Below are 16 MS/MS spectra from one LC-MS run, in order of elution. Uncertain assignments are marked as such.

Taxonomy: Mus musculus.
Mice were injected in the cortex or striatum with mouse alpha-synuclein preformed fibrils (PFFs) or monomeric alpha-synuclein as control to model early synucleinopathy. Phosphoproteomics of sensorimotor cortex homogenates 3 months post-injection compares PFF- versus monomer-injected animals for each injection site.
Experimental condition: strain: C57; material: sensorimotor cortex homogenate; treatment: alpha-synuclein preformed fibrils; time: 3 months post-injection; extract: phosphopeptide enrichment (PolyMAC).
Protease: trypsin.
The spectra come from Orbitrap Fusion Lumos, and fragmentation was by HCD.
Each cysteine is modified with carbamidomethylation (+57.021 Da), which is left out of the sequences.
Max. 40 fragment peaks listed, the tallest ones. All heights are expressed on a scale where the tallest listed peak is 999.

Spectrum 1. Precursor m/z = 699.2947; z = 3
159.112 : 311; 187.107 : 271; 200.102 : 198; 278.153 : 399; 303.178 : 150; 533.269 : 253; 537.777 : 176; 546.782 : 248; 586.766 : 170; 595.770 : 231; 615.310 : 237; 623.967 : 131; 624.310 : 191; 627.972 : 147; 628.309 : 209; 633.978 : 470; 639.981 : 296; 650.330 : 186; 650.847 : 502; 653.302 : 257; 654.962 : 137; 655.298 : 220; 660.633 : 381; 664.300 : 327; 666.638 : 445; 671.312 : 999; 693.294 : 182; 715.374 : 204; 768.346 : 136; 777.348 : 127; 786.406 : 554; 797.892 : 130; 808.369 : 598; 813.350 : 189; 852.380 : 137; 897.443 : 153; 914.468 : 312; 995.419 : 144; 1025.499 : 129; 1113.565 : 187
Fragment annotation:
b6-H3PO4 671.312
y8 808.369
precursor-H3PO4^3 666.638
y2 278.153
y12^2 664.300
y12-H3PO4^2 615.310
b10-H3PO4^2 595.770
y12-H2O^2 655.298
b11^2 693.294
Peptide call: ENRTST[Phospho]PVRS[Phospho]PGGSTMMK (0.35); alternatively ENRTS[Phospho]TPVRS[Phospho]PGGSTMMK (0.15); alternatively ENRT[Phospho]STPVRS[Phospho]PGGSTMMK (0.05)

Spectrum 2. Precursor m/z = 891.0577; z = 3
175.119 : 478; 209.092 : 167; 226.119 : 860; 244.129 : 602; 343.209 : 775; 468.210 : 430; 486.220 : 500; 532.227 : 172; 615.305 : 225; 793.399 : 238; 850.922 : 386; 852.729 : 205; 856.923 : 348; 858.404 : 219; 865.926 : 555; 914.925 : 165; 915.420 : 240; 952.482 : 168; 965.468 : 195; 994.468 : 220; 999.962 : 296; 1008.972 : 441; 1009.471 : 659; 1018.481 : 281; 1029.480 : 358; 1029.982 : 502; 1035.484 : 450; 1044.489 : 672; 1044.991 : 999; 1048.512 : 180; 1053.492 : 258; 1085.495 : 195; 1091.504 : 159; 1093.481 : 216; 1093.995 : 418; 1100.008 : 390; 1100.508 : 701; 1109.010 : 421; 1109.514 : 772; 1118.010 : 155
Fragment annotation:
y22-H3PO4^2 13C 1044.991
internal-AGP 226.119
y3 343.209
y23-H3PO4^2 13C 1109.514
y22-H3PO4^2 1044.489
y21-H3PO4^2 13C 1009.471
y17-H3PO4^2 865.926
b4 486.220
y1 175.119
y21-H3PO4^2 1008.972
b4-H2O 468.210
y23-H3PO4^2 1109.010
precursor-H3PO4^3 858.404
y22^2 1093.481
y10-H3PO4 1048.512
Peptide call: [Acetyl]-ADKEAGGGDAGPRETAPTSTYSS[Phospho]PAR (0.50); alternatively [Acetyl]-ADKEAGGGDAGPRETAPTSTYS[Phospho]SPAR (0.15); alternatively [Acetyl]-ADKEAGGGDAGPRETAPTS[Phospho]TYSSPAR (0.10); alternatively [Acetyl]-ADKEAGGGDAGPRETAPTST[Phospho]YSSPAR (0.05)

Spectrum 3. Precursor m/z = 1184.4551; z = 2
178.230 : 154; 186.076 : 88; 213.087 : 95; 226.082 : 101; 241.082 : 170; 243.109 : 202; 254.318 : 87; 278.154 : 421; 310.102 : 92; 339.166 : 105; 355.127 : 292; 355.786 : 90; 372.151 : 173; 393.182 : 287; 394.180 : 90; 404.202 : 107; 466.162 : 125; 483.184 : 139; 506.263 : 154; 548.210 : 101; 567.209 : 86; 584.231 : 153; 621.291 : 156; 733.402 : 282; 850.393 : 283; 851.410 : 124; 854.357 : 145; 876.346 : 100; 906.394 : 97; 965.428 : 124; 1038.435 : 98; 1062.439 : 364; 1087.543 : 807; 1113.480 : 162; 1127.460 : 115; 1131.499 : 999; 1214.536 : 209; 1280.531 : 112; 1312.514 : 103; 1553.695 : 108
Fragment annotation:
y10-H3PO4 1131.499
y2 278.154
b3-H2O 355.127
y3 393.182
y7 850.393
internal-NQ 243.109
internal-ENQ 372.151
b2-H2O 241.082
y5 621.291
y4 506.263
b5-H2O 584.231
b4-H2O 483.184
y8 965.428
y11-H3PO4 1312.514
Peptide call: EENQTGPTTT[Phospho]PS[Phospho]DTQDLDMK (0.80)

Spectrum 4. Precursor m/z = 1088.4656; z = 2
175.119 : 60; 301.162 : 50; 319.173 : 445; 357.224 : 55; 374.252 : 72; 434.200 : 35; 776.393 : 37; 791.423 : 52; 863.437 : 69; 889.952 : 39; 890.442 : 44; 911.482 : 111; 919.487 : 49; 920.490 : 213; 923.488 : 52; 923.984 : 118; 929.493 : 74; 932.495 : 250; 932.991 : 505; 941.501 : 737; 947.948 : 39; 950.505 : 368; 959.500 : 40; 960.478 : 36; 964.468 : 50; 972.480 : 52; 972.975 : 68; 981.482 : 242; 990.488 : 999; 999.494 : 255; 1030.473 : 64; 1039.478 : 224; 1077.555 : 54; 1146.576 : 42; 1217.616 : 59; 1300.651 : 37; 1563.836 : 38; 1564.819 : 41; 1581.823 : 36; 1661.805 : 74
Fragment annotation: no ion series assigned
Peptide call: unknown

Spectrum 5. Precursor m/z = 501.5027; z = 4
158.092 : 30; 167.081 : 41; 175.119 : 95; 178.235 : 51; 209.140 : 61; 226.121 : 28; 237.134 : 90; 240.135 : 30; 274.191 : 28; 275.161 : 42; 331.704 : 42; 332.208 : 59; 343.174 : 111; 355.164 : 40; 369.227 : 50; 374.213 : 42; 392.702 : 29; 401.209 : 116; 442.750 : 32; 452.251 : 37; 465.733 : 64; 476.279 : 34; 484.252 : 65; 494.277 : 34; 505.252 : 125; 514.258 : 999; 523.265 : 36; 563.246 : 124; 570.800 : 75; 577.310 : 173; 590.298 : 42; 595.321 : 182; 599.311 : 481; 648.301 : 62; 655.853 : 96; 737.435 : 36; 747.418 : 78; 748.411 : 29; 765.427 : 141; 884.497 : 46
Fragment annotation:
y8-H3PO4^2 514.258
y10-H3PO4^2 599.311
b6 595.321
b6-H2O 577.310
b8 765.427
y8^2 563.246
y6-H3PO4^2 401.209
y11-H3PO4^2 655.853
y1 175.119
b2 237.134
b8-H2O 747.418
y9-H3PO4^2 570.800
y7-H3PO4^2 465.733
y10^2 648.301
a2 209.140
b3-H2O 332.208
b8-H2O^2 374.213
a8 737.435
b5 494.277
y1-NH3 158.092
Peptide call: HVLSGTLGIPEHTYRS[Phospho]R (0.65); alternatively HVLSGTLGIPEHT[Phospho]YRSR (0.35)

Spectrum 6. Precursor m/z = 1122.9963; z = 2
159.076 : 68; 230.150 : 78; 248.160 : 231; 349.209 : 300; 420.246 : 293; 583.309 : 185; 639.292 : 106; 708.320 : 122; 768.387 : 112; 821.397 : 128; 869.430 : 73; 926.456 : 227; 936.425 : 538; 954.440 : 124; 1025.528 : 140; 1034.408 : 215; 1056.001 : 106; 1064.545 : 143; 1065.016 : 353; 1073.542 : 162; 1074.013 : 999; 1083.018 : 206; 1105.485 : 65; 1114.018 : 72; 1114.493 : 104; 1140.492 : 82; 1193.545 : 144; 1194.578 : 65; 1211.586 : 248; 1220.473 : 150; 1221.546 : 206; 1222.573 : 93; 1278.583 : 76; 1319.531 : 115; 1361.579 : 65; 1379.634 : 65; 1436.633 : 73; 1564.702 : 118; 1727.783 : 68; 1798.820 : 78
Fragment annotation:
precursor-H3PO4^2 1074.013
b8-H3PO4 936.425
y3 349.209
y4 420.246
y12 1211.586
y2 248.160
y9 926.456
b8 1034.408
b11-H3PO4 1221.546
y5 583.309
b10 1220.473
y10 1025.528
b7-H3PO4 821.397
b6-H3PO4 708.320
b15-H3PO4 1564.702
b11 1319.531
y7 768.387
b5 639.292
precursor-NH3^2 1114.493
b17-H3PO4 1798.820
y2-H2O 230.150
b12-H3PO4 1278.583
y8 869.430
b14-H3PO4 1436.633
internal-GT 159.076
b16-H3PO4 1727.783
y12-NH3 1194.578
b13-H3PO4 1379.634
Peptide call: YTMSRS[Phospho]LDGEVGTGQYATTK (0.90)
Calculated monoisotopic mass: 2243.9770 Da

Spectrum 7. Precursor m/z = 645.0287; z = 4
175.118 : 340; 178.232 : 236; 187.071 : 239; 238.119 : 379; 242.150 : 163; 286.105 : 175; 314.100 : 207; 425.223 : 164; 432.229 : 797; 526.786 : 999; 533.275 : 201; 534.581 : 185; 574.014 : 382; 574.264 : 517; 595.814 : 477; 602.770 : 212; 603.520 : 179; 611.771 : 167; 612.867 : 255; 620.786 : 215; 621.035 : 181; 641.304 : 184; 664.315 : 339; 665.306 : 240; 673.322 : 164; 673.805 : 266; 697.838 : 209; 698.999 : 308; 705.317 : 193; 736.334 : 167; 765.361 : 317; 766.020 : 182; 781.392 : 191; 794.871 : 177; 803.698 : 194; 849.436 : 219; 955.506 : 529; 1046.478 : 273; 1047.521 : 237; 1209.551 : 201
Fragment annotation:
y4 432.229
y6 664.315
y10 1046.478
y12^2 673.805
b2 187.071
y5 533.275
y11 1209.551
Peptide call: ADSEY[Phospho]TDKLQHYTSGHMTPGMK (0.45); alternatively ADS[Phospho]EYTDKLQHYTSGHMTPGMK (0.30); alternatively ADSEYT[Phospho]DKLQHYTSGHMTPGMK (0.15)

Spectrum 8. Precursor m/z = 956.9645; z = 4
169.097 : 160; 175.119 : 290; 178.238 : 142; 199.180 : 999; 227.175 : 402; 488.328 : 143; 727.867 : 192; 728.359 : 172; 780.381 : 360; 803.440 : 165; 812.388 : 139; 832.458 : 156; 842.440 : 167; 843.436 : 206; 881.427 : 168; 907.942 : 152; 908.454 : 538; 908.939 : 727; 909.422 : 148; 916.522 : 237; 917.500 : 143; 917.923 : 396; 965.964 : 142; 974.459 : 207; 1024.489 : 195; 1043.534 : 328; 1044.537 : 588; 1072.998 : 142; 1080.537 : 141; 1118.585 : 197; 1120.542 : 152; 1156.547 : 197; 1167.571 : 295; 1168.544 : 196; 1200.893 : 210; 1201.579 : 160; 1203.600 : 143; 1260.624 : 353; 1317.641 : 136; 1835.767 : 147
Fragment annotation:
a2 199.180
b2 227.175
y17-H3PO4^2 917.923
y1 175.119
y8 916.522
y18-H3PO4^2 974.459
y10 1118.585
y7 803.440
y20-H2O^2 1120.542
y4 488.328
y19^2 1072.998
y20-H3PO4^2 1080.537
Peptide call: LIAASSRPNQAGSEGQLVLSS[Phospho]SQSEESDLGEEGKKR (0.25); alternatively LIAASSRPNQAGSEGQLVLSSS[Phospho]QSEESDLGEEGKKR (0.20); alternatively LIAASSRPNQAGSEGQLVLSSSQS[Phospho]EESDLGEEGKKR (0.20); alternatively LIAASSRPNQAGSEGQLVLS[Phospho]SSQSEESDLGEEGKKR (0.15)

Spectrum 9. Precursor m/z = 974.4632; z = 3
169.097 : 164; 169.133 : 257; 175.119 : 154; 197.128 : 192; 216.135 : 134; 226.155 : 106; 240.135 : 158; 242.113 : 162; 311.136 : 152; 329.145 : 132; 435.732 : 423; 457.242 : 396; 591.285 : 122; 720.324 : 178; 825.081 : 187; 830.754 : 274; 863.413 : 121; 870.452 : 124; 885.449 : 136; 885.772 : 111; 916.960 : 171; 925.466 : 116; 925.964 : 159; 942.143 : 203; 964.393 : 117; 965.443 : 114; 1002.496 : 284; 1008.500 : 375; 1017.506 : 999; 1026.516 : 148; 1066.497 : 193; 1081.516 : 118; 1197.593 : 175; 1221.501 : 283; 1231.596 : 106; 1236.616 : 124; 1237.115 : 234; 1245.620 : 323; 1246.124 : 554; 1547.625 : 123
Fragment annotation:
y18-H3PO4^2 1017.506
y23-H3PO4^2 13C 1246.124
y7^2 435.732
internal-PGSSK 457.242
y23-H3PO4^2 1245.620
y18^2 1066.497
internal-PGS 242.113
y16-H3PO4^2 13C 925.964
y1 175.119
y9-H3PO4 1026.516
internal-PGSS 329.145
y7 870.452
y23^3 863.413
y16-H3PO4^2 925.466
y16-H2O^2 965.443
Peptide call: GLYPGSSKPSPIYISSYSS[Phospho]PAREQNR (0.55)

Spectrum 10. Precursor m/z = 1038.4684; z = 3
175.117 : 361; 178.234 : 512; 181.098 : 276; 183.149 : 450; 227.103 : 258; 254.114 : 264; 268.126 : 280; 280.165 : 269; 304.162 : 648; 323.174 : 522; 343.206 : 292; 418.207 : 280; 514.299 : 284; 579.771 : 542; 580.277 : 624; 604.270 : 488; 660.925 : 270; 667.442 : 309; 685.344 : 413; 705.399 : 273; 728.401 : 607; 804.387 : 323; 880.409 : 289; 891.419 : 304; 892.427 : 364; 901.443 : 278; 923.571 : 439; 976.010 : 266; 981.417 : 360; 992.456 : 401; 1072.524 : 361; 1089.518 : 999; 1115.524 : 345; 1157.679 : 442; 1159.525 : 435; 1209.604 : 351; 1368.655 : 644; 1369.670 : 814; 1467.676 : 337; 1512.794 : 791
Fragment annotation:
y10 1089.518
y13-NH3 1369.670
y11-H2O^2 13C 580.277
y11-H2O^2 579.771
y5 604.270
y11-NH3 1159.525
y7 804.387
y8 891.419
y3 418.207
Peptide call: S[Phospho]NSVDTGPSSSLSTPTEPLSPTSSLGEERN (0.15); alternatively SNSVDTGPSSSLSTPTEPLS[Phospho]PTSSLGEERN (0.15); alternatively SNS[Phospho]VDTGPSSSLSTPTEPLSPTSSLGEERN (0.10)

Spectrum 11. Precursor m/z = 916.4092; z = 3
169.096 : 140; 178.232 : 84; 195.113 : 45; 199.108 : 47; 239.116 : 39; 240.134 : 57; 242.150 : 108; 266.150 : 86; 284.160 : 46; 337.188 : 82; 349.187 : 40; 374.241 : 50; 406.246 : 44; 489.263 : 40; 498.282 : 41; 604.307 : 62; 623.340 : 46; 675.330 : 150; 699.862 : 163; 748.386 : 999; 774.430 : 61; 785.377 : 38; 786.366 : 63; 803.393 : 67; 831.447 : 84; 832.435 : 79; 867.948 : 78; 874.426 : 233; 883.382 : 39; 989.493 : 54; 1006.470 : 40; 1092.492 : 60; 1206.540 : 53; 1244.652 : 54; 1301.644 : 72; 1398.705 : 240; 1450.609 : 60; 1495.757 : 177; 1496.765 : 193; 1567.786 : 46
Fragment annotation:
y8 874.426
y6 675.330
b2 242.150
y7 803.393
y7-NH3 786.366
y10 1092.492
y13 1450.609
y11 1206.540
y3 374.241
y4 489.263
y7-H2O 785.377
Peptide call: IQTS[Phospho]LTSASLGSADENSMAQADDNLK (0.25); alternatively IQTSLTSAS[Phospho]LGSADENSMAQADDNLK (0.15); alternatively IQTSLTS[Phospho]ASLGSADENSMAQADDNLK (0.15); alternatively IQT[Phospho]SLTSASLGSADENSMAQADDNLK (0.15)

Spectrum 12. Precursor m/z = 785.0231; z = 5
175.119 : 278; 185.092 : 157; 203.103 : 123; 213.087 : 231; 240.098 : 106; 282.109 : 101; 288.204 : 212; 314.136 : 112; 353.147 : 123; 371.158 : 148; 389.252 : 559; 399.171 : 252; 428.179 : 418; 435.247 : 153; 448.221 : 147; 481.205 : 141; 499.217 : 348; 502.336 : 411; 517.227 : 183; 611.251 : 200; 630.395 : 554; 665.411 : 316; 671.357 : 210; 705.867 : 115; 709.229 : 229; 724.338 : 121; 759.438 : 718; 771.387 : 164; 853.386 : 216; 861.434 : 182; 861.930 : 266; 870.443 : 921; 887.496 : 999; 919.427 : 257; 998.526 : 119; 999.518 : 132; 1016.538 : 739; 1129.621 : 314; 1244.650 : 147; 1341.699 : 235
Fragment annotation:
y6 665.411
y1 175.119
b5 448.221
Peptide call: [Gln->pyro-Glu]-QPPAALIKPASS[Phospho]PPSQSASPVKPPSPGTPALHVPAKPPR (0.20); alternatively [Gln->pyro-Glu]-QPPAALIKPASSPPSQSASPVKPPSPGT[Phospho]PALHVPAKPPR (0.10); alternatively [Gln->pyro-Glu]-QPPAALIKPASSPPSQSAS[Phospho]PVKPPSPGTPALHVPAKPPR (0.10); alternatively [Gln->pyro-Glu]-QPPAALIKPASSPPSQSASPVKPPS[Phospho]PGTPALHVPAKPPR (0.05)

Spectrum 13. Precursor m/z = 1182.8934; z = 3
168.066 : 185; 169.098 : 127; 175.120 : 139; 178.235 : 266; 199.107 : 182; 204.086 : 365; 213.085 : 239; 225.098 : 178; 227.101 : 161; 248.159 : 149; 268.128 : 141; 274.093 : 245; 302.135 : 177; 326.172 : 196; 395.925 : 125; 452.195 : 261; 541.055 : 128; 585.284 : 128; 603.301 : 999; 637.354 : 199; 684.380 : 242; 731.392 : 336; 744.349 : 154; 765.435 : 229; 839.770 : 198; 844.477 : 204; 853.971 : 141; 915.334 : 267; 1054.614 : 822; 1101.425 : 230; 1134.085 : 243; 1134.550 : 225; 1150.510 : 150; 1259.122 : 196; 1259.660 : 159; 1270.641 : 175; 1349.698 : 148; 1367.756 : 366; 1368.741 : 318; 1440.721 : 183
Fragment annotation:
y5 603.301
y9 1054.614
y12 1367.756
y6 731.392
b9-H2O 915.334
b5-H3PO4 452.195
y12^2 684.380
internal-DP 213.085
b11 1101.425
y7 844.477
internal-PTDPIL 637.354
internal-DPI 326.172
y23^2 1259.122
internal-PT 199.107
b2 225.098
internal-PE 227.101
y2 248.159
y5-H2O 585.284
internal-PA 169.098
Peptide call: HSGTS[Phospho]PQASPALLTEEGS[Phospho]PTAPTDPILKPEETK (0.30); alternatively HSGTS[Phospho]PQAS[Phospho]PALLTEEGSPTAPTDPILKPEETK (0.25); alternatively HSGTSPQAS[Phospho]PALLTEEGS[Phospho]PTAPTDPILKPEETK (0.10)

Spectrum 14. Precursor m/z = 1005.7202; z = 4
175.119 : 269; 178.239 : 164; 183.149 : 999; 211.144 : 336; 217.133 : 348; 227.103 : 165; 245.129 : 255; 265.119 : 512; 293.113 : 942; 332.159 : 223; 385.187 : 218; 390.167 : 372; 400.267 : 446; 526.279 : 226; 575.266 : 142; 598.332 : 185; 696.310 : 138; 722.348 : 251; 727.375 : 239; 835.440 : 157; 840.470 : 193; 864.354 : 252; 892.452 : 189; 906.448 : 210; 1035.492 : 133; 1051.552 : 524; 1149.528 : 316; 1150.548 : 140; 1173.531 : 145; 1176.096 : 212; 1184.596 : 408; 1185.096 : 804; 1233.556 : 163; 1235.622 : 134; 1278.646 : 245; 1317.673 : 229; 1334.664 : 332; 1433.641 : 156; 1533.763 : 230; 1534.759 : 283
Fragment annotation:
internal-PI-CO 183.149
b2 293.113
y22-H3PO4^2 13C 1185.096
y9-H3PO4 1051.552
a2 265.119
y3 400.267
y22-H3PO4^2 1184.596
b3 390.167
internal-PF-CO 217.133
internal-PI 211.144
y12-H3PO4 1334.664
y9 1149.528
y14-H3PO4 13C 1534.759
y1 175.119
internal-PF 245.129
y24-H3PO4^2 1278.646
y6-H3PO4 727.375
y14-H3PO4 1533.763
y9-H3PO4^2 526.279
internal-PFS 332.159
y7-H3PO4 840.470
y16-H3PO4^2 892.452
y5-H3PO4 598.332
internal-EP 227.103
y9^2 575.266
y5 696.310
Peptide call: YEPIPFSASMNESTPTGITDHIAQGPEPNLEES[Phospho]PKR (0.90)
Calculated monoisotopic mass: 4018.8296 Da

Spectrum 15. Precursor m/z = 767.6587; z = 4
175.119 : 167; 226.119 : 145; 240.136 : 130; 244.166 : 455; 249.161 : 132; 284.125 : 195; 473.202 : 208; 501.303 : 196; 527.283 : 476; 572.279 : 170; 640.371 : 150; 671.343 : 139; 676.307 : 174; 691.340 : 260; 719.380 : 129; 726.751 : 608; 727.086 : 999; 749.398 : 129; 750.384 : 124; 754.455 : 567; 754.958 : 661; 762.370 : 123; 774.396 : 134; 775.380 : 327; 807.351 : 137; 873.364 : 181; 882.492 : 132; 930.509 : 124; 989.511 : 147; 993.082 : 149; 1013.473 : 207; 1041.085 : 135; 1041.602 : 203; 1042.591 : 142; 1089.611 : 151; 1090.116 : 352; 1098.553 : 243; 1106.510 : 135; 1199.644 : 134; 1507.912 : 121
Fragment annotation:
y14^2 13C 754.958
y14^2 754.455
y5 501.303
b2-NH3 240.136
y14 1507.912
Peptide call: QKSTEHVPPY[Phospho]DVVPSMRPIILVGPSLK (0.25); alternatively QKS[Phospho]TEHVPPYDVVPSMRPIILVGPSLK (0.20); alternatively QKST[Phospho]EHVPPYDVVPSMRPIILVGPSLK (0.10)

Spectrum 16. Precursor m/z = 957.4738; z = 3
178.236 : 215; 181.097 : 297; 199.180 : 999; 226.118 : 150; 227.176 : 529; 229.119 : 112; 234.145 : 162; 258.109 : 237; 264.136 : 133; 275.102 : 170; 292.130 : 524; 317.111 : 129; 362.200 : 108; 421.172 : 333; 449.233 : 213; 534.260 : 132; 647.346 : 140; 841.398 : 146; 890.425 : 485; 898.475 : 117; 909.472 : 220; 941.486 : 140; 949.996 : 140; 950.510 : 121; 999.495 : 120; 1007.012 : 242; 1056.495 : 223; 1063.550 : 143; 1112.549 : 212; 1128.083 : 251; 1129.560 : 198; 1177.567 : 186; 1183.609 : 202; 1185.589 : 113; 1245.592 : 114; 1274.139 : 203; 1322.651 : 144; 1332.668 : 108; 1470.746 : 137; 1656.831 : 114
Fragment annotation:
a2 199.180
b2 227.176
internal-YQ 292.130
y8 890.425
internal-YQE 421.172
y20-H3PO4^2 1128.083
y18-H3PO4^2 1007.012
internal-QE 258.109
y4 449.233
y19^2 1112.549
y10-H3PO4 1129.560
y2 234.145
y14^2 841.398
y22^2 1322.651
y19-H3PO4^2 1063.550
y17-H3PO4^2 949.996
b5 647.346
y13-H3PO4 1470.746
internal-YQ-CO 264.136
internal-IYQE 534.260
internal-NSD 317.111
internal-DI 229.119
y3 362.200
Peptide call: IIYQELNSDIIDILRT[Phospho]PENTSQSK (0.85)
Calculated monoisotopic mass: 2869.4110 Da